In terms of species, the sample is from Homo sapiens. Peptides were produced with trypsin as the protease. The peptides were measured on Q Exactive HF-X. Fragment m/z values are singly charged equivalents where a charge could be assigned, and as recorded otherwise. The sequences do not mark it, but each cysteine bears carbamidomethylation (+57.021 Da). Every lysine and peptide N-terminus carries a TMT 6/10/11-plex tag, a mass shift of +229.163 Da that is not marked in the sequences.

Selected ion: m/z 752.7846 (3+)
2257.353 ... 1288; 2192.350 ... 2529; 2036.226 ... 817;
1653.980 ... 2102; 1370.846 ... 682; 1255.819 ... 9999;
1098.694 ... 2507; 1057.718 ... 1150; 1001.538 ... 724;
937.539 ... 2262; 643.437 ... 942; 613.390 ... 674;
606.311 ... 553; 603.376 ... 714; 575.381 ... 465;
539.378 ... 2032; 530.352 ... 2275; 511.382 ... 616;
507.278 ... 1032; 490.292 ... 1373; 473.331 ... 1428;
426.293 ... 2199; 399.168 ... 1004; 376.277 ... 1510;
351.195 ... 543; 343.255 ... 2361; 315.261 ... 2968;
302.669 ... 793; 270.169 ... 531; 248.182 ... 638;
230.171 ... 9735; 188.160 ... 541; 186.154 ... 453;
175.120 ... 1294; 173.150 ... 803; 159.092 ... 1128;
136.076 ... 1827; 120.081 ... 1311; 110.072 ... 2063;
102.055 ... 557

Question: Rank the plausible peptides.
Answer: IM[Oxidation]LPWDPTGKIGPK - near certain

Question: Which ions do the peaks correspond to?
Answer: immonium W at 159.092, tag ion at 230.171, a(1) at 315.261, b(1) at 343.255, y(1) at 376.277, internal PWD at 399.168, b(2)-CH4SO at 426.293, y(2) at 473.331, b(2) at 490.292, y(3) at 530.352, b(3)-CH4SO at 539.378, a(3) at 575.381, b(3) at 603.376, internal PTGK at 613.390, y(4) at 643.437, b(6)-CH4SO at 937.539, b(6) at 1001.538, y(6) at 1057.718, y(8) at 1255.819, y(9) at 1370.846, y(11) at 1653.980

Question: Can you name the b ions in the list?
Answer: b1, b2, b3 and b6.

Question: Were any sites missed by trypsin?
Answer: n = 1; after K10.

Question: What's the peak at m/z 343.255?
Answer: mz=343.255; ion=b(1); description=the first residue (I), charge 1+